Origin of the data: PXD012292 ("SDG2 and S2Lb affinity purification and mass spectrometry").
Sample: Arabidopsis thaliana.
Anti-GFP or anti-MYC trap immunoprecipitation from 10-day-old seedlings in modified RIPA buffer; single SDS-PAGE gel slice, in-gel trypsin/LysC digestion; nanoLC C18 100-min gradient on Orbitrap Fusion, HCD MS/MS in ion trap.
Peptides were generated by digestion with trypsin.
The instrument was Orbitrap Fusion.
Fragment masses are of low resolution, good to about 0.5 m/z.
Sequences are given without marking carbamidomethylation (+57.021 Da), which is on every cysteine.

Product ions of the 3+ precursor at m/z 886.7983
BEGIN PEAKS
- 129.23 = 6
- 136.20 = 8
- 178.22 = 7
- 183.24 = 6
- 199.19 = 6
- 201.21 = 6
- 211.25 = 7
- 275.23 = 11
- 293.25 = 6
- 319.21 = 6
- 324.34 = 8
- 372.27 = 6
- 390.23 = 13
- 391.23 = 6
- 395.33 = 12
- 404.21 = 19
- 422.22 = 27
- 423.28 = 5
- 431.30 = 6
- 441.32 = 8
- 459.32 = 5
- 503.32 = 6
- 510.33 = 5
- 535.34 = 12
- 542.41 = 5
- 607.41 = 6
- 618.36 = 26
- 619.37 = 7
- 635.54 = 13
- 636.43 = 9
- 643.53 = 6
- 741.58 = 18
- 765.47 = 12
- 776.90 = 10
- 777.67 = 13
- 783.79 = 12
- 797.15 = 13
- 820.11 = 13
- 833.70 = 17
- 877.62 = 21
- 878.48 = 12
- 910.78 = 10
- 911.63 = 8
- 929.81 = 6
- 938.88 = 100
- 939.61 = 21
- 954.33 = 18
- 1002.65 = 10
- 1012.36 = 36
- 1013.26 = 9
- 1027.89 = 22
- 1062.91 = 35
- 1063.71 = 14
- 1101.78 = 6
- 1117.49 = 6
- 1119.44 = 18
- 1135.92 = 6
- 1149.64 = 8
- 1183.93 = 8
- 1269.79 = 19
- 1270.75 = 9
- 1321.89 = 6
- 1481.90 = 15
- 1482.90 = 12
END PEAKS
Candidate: [Acetyl]-YSEITFPILAPDPATNKDVHFLK (prob. 80%)
Observed mass: 2657.373 Da
Peak labels: {"129.23": "y1-H2O", "136.20": "Imm-Y", "178.22": "a1", "275.23": "b2-H2O", "293.25": "b2", "390.23": "y3-NH3", "404.21": "b3-H2O", "422.22": "b3", "423.28": "b3 13C", "535.34": "b4", "618.36": "b5-H2O", "619.37": "b5-H2O 13C", "635.54": "y11++", "643.53": "y5", "741.58": "y13++ or y6-NH3", "765.47": "b6-H2O", "776.90": "y14++", "833.70": "y15++", "929.81": "y17-H2O++", "938.88": "y17++", "1012.36": "y18++", "1062.91": "y19++", "1101.78": "y9", "1119.44": "y20++", "1149.64": "a10", "1183.93": "y21++", "1269.79": "y11", "1270.75": "y11 13C", "1481.90": "y13", "1482.90": "y13 13C"}